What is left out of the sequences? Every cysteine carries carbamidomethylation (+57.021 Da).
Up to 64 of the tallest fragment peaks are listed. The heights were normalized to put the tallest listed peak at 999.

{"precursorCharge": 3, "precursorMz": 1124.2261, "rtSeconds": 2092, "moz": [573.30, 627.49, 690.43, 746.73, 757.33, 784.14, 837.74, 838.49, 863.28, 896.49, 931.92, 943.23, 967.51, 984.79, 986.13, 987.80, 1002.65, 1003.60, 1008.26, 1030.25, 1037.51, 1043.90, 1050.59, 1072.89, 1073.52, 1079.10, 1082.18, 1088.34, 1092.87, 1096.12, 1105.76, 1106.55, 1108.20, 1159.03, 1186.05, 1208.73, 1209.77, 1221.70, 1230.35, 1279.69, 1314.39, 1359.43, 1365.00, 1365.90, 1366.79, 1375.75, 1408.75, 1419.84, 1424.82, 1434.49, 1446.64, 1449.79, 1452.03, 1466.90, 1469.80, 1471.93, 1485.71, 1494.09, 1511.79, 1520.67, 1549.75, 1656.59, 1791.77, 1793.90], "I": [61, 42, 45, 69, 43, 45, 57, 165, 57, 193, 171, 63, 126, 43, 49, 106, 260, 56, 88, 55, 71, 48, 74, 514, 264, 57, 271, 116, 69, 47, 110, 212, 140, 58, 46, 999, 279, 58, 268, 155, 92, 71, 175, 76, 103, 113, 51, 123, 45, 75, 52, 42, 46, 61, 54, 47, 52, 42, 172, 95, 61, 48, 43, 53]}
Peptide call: LAM(+15.99)PSSGNGDAAYLAGEAVAAASAPAGAPATAGIGAVR, tentative
Measured neutral mass: 3369.656 Da
Labelled peaks:
1208.73  y14
1279.69  y15
1366.79  y16
1471.93  y34++
1520.67  y35++
1088.34  b12
1791.77  b19
896.49  b19++
931.92  b20++
967.51  b21++
1082.18  b24++
1230.35  b28++
1314.39  b30++
1365.00  b31++
1375.75  y32-H2O++
757.33  b8-NH3
1037.51  b23-H2O++
1072.89  b24-H2O++
1209.77  y14 isotope

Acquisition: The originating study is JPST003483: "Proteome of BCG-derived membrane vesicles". Sampled organism(s): Mycobacterium tuberculosis variant bovis BCG. Experimental condition: strain: BCG; material: membrane vesicles; extract: SDS-PAGE in-gel tryptic digest. Digestion was done with trypsin. MS used: LTQ Orbitrap Velos Pro. Fragment m/z values are accurate only to about 0.5.